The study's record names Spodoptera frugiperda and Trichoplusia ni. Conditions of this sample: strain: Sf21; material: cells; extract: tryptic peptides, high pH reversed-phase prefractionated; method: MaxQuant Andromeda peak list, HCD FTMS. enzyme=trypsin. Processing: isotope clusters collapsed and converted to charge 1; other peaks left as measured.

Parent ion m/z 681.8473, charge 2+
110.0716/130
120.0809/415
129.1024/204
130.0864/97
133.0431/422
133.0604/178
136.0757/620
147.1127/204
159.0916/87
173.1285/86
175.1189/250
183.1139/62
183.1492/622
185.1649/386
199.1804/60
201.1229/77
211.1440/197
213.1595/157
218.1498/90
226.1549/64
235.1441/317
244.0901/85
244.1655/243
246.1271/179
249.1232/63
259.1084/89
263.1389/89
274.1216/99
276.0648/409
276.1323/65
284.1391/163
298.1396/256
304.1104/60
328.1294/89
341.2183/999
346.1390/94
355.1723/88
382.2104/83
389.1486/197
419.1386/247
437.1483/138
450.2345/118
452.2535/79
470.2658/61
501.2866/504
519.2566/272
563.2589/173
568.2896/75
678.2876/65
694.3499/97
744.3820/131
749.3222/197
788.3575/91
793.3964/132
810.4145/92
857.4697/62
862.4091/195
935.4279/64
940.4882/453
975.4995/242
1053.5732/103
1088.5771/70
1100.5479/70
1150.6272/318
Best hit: VYDQLGWPWAK, 99%
Formula: C67H91N15O16
Monoisotopic mass: 1361.6768 Da
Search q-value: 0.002
Peptide ends: one end was not made by the enzyme
Stretches of unproven order: V1-Y2, D3-Q4, G6-W7, P8-W9
Peak annotations:
136.0757,Imm-Y
501.2866,y4
235.1441,a2
129.1024,y1-H2O
147.1127,y1
862.4091,b7
744.3820,y6
130.0864,y1-NH3
218.1498,y2
263.1389,b2
159.0916,Imm-W
201.1229,y2-NH3
1100.5479,y9
857.4697,y7